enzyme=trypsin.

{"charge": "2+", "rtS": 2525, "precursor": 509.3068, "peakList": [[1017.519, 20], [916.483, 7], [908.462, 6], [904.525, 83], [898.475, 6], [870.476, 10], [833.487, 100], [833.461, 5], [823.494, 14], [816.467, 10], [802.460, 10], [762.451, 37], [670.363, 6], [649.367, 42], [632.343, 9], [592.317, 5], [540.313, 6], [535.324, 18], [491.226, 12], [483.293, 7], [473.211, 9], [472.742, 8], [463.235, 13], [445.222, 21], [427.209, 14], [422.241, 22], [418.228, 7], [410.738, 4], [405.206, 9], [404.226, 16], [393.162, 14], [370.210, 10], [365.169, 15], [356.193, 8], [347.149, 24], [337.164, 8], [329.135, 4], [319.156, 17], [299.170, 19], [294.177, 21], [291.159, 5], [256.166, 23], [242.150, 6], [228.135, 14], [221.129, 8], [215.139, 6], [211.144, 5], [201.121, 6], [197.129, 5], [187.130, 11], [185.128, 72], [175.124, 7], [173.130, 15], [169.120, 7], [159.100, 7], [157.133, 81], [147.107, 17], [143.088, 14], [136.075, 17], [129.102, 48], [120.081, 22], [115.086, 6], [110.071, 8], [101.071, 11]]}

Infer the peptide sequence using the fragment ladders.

Given a precursor m/z of 509.3068 and a charge of 2+, the neutral mass equals 1016.599 Da.

From a start of water plus a proton (19.018), the y ions read from the C-terminal end:
y? 422.241: +403.223 = unidentified residues
y? 535.324: +113.083 = L/I
y? 649.367: +114.043 = N
y? 762.451: +113.084 = L/I
y? 833.487: +71.036 = A
y? 904.525: +71.038 = A
From the last y ion to the intact peptide (MH+): 113.08 = L/I

b fragments, read from the N-terminus, starting with one proton (1.007):
b2 185.128: +184.121 = possibly A + L/I (order not shown)
b3 256.166: +71.038 = A
b5 483.293: +227.127 = possibly A + R, or L/I + N, or Q + V (order not shown)

Sequence with mass gaps: LAALNL{403.223}. L is written for L/I.

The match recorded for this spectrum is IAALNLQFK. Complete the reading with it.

403.223 Da is QFK, whose residues add up to 403.222.
Peptide mass: 1016.602 Da (calculated).

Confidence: 0.99
Fragment matches:
833.487,y7+
904.525,y8+
157.133,a2+
185.128,b2+
129.102,y1-H2O+
649.367,y5+
762.451,y6+
256.166,b3+
120.081,immonium F
422.241,y3+
299.170,internal-ALN
535.324,y4+
404.226,y3-H2O+
228.135,internal-LN
101.071,immonium Q
816.467,y7-NH3+
370.210,internal-AALN
632.343,y5-NH3+
356.193,internal-NLQ
483.293,b5+
242.150,internal-LQ